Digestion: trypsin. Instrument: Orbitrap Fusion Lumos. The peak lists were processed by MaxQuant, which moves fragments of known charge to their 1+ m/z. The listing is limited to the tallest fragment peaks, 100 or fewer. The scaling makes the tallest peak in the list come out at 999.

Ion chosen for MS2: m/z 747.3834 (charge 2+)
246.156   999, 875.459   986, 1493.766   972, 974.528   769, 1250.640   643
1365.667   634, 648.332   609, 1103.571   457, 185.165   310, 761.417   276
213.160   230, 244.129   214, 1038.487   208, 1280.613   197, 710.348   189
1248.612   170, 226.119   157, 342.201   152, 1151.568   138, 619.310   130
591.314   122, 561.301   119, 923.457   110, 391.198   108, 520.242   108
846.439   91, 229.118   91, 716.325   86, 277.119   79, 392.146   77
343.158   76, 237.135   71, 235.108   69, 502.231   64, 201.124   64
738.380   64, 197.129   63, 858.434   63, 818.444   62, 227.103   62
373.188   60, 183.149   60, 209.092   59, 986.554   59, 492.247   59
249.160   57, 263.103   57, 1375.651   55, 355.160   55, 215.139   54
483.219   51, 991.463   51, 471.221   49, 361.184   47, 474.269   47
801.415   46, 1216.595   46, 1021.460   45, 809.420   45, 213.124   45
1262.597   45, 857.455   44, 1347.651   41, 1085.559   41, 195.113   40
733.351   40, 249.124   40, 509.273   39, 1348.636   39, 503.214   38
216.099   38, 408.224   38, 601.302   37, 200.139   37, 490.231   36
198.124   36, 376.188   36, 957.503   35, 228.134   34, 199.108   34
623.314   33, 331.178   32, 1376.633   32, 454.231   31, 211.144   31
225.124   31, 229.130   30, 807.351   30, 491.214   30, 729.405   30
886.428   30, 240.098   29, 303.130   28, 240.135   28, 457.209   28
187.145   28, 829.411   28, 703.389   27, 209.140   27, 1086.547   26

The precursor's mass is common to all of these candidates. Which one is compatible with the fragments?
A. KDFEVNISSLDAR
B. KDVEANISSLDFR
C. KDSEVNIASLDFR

Selected: A, KDFEVNISSLDAR.

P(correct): 0.99
Fragment ions: 200.139 (internal-NI-CO), 201.124 (internal-IS), 226.119 (b2-H2O), 227.103 (b2-NH3), 228.134 (internal-NI), 229.118 (internal-EV), 229.130 (y2-NH3), 235.108 (internal-DF-CO), 244.129 (b2), 246.156 (y2), 249.124 (internal-FE-CO), 263.103 (internal-DF), 277.119 (internal-FE), 361.184 (y3), 373.188 (b3-H2O), 376.188 (internal-FEV), 391.198 (b3), 392.146 (internal-DFE), 474.269 (y4), 490.231 (internal-FEVN), 491.214 (internal-DFEV), 492.247 (a4), 502.231 (b4-H2O), 503.214 (b4-NH3), 520.242 (b4), 561.301 (y5), 591.314 (a5), 601.302 (b5-H2O), 619.310 (b5), 648.332 (y6), 716.325 (b6-NH3), 733.351 (b6), 738.380 (parent-H2O^2), 761.417 (y7), 818.444 (a7), 829.411 (b7-NH3), 846.439 (b7), 857.455 (y8-H2O), 858.434 (y8-NH3), 875.459 (y8), 957.503 (y9-NH3), 974.528 (y9), 1085.559 (y10-H2O), 1086.547 (y10-NH3), 1103.571 (y10), 1248.612 (b11), 1250.640 (y11), 1347.651 (y12-H2O), 1348.636 (y12-NH3), 1365.667 (y12), 1493.766 (parent)